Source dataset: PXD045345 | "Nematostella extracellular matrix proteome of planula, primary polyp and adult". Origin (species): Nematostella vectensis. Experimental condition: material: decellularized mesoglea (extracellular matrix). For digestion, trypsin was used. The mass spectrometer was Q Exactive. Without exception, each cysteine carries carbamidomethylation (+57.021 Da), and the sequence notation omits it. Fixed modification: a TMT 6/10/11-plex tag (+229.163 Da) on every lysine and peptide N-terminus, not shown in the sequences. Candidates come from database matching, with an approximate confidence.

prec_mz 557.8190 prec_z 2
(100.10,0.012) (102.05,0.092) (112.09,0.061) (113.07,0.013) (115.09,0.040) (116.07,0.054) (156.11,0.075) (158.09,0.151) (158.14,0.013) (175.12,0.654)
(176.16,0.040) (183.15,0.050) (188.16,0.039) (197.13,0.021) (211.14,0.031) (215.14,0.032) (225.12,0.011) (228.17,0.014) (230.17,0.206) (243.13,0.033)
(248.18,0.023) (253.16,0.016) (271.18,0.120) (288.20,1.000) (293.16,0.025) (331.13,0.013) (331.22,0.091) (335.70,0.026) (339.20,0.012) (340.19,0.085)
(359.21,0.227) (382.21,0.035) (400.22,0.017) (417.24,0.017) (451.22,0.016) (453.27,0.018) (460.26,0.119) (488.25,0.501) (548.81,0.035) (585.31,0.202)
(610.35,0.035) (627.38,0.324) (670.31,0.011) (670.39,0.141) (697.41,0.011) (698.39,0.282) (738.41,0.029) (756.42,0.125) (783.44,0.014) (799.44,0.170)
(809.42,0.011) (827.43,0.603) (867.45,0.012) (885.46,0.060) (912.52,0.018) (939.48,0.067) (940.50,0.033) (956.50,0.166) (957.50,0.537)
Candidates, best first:
1) EEPIEIR [0.99]
PTMs: only the fixed ones; Molecular formula: C46[13C]4H84N11[15N]O16; Calculated monoisotopic mass: 1113.6233 Da; Mass error: +0.2 ppm; Protein match: Calponin-homology (CH) domain-containing protein (NEMVEDRAFT_v1g239614, A7RNL3); Species: Nematostella vectensis; Stretches of unproven order: none
Assigned peaks: 175.12 is y1, 288.20 is y2, 417.24 is y3, 627.38 is y5, 756.42 is y6, 359.21 is b1, 488.25 is b2, 585.31 is b3, 698.39 is b4, 827.43 is b5, 158.09 is y1-17, 271.18 is y2-17, 400.22 is y3-17, 610.35 is y5-17, 738.41 is y6-18, 809.42 is b5-18, 331.22 is a1, 460.26 is a2, 670.39 is a4, 799.44 is a5, 548.81 is p-18^2+, 183.15 is int(PI-28), 211.14 is int(PI), 215.14 is int(IE-28), 225.12 is int(IE-18), 243.13 is int(IE), 340.19 is int(EPI), 453.27 is int(PIEI), 102.05 is Imm-E, 112.09 is Imm-R-17, 230.17 is whole tag